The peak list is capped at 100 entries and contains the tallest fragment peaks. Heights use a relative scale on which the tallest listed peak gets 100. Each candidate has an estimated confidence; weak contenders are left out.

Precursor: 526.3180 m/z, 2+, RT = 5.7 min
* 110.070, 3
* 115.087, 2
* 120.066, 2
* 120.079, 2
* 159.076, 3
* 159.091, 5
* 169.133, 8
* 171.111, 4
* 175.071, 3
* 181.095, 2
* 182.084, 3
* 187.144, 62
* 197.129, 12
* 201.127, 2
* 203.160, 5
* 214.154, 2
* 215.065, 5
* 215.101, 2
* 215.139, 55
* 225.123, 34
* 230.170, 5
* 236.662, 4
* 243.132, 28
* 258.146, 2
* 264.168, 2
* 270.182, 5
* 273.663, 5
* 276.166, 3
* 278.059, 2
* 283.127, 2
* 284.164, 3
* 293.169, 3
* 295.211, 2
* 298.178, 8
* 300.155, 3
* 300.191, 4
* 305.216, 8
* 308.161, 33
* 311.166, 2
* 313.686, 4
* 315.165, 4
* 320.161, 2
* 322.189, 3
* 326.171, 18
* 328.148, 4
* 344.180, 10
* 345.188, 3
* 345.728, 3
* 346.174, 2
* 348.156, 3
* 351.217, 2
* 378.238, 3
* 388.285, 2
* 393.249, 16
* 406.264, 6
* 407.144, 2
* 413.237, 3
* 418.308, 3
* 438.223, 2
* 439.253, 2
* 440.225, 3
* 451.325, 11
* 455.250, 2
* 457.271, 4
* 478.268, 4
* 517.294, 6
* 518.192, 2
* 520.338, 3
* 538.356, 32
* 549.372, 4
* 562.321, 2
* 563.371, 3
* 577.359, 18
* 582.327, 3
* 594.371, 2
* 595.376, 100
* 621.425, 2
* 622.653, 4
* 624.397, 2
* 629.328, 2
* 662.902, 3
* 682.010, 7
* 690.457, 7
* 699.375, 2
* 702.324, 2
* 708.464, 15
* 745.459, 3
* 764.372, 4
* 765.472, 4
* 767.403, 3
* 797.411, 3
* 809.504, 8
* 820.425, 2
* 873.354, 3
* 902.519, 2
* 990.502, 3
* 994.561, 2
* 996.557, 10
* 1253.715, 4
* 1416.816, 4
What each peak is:
215.139  a2
225.123  b2-H2O
243.132  b2
258.146  internal IGS
305.216  cleaved tag
326.171  b3-H2O
344.180  b3
345.728  y4-H2O^2
439.253  b4-H2O
451.325  y1
457.271  b4
520.338  y2-H2O
538.356  y2
577.359  y3-H2O
595.376  y3
690.457  y4-H2O
708.464  y4
809.504  y5
Match: ELTIGSK(+304.21) (fair) or ELTLGSK(+304.21) (speculative)
Neutral mass: 1050.621 Da

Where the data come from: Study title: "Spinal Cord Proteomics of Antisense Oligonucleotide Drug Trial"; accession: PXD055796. Sample organism: Homo sapiens. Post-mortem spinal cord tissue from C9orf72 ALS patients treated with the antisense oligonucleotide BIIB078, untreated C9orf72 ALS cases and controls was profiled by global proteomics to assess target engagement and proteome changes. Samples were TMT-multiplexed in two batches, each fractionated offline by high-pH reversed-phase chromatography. Experimental condition: run type: fraction series; material: spinal cord tissue; extract: high-pH reversed-phase peptide fraction; fraction: 56. The sample was digested using trypsin. Measured on Orbitrap Astral (HCD).